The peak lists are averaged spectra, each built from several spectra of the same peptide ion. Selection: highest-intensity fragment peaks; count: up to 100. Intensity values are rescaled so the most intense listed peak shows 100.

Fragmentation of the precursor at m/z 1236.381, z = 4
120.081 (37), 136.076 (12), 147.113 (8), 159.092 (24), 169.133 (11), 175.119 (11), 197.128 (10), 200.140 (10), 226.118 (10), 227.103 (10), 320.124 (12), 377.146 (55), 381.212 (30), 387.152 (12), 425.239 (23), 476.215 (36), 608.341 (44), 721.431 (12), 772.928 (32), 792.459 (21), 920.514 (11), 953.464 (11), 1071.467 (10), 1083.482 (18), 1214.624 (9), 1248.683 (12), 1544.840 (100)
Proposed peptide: GEAELNNSQQWLALNIEAGFPVIDAANSGQFIPQATNLQALGGISFK - uncertain, 60%
Peak annotations:
147.11,y1
381.21,y3
608.34,y6
721.43,y7
792.46,y8
920.51,y9
1248.68,y12
1544.84,y15
772.93,y15++
387.15,b4
1071.47,b10
169.13,internal PV-CO
197.13,internal PV
226.12,internal PQ
425.24,internal PVID
120.08,immonium F
159.09,immonium W

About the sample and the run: Biological source: Escherichia coli. Fragmentation = HCD.